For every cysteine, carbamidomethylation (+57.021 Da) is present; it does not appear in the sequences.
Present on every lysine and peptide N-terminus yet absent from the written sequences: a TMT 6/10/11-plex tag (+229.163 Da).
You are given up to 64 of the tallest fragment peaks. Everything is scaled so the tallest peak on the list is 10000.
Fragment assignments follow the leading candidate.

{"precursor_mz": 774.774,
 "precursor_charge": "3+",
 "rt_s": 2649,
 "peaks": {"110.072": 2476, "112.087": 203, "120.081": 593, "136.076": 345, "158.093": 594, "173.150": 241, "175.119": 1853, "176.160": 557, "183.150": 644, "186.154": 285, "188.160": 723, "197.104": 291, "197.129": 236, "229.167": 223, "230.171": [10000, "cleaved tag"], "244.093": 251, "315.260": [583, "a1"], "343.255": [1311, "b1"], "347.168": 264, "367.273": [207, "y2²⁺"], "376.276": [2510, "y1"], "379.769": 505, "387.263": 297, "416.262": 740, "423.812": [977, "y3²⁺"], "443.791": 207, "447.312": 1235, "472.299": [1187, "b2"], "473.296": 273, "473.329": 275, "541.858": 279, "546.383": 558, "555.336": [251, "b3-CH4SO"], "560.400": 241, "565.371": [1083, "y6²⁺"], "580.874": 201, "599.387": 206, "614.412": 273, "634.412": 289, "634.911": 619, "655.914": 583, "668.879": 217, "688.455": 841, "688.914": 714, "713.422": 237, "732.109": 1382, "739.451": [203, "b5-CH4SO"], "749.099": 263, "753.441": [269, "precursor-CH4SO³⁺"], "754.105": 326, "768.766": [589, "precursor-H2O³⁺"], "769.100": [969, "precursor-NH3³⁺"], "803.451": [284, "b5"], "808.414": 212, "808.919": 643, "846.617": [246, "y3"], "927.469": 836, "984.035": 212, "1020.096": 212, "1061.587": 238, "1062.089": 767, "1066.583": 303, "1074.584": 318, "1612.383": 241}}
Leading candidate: LEM[+15.9949]IAM[+15.9949]ENPADLKK
Match probability: 99%
Close rivals: -
Modified residues: oxidation on M3 and oxidation on M6 | Elemental formula: C93[13C]12H179N20[15N]3O30S2 | Calculated mass: 2321.2943 Da | Intensity explained: 46% | Source protein: Ubiquitin-protein ligase E3A (Ube3a, O08759) | Location: 535-548

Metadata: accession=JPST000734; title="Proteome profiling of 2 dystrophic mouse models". Sample: Mus musculus. Conditions of this sample: strain: C57BL/6 background; material: tibialis anterior muscle; health: mixed: healthy and Duchenne muscular dystrophy models; time: 80 weeks of age; multiplexed genotypes: wild type, mdx, mdx52 (3 mice each); fraction: IEF fraction 57. The proteins had been digested by trypsin. MS/MS on Q Exactive, fragmentation by HCD.